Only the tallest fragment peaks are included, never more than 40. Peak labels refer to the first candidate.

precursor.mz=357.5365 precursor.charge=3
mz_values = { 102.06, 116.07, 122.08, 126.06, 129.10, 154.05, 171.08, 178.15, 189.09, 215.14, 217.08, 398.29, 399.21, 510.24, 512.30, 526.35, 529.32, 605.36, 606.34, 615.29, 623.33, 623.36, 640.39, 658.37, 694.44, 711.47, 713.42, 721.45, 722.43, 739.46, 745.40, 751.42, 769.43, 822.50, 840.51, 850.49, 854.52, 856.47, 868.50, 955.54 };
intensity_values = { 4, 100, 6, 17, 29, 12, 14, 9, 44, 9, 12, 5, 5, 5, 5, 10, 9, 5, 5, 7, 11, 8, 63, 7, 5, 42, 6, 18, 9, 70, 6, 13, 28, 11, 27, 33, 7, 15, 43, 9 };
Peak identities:
mz,ion
116.07,y1
215.14,y2
854.52,y7
217.08,b2
615.29,b5
856.47,b7
955.54,b8
189.09,a2
398.29,int. RLK
399.21,int. NQR
512.30,int. NQRL
526.35,int. QRLK
102.06,immonium E
First choice: SENQRLKVP
Match confidence: 0.98
Mods: none; Chemical formula: C45H79N15O15; Theoretical neutral mass: 1069.5880 Da; Bond coverage: 4 of 8; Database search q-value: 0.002; Protein: Cyclic AMP-dependent transcription factor ATF-6 alpha (ATF6, P18850)

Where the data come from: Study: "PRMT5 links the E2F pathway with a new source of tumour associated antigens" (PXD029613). Source species: Homo sapiens. Keep in mind that nobody digested this sample with a protease before measuring it. Mass spectrometer used: Orbitrap Fusion Lumos.